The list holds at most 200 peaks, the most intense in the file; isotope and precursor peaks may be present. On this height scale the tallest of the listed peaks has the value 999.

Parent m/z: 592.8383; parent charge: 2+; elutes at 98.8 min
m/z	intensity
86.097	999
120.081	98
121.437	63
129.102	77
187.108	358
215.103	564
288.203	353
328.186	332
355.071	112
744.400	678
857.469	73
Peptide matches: {"DVIIPPFDIR": "probable"}
Chemical formula: C56H89N13O15
Calculated monoisotopic mass: 1183.6601 Da
Precursor error: +1.6 ppm
Matched intensity: 91%
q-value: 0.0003
Peak identities:
| m/z | ion |
|---|---|
| 288.20 | y2+ |
| 744.40 | y6+ |
| 215.10 | b2+ |
| 328.19 | b3+ |
| 187.11 | a2+ |
| 86.10 | imm. L/I |
| 120.08 | imm. F |

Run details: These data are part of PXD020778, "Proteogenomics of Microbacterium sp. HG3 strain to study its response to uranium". Organism(s): Microbacterium sp. Experimental condition: strain: HG3. The proteins had been digested by trypsin. The spectra were recorded on Q Exactive HF.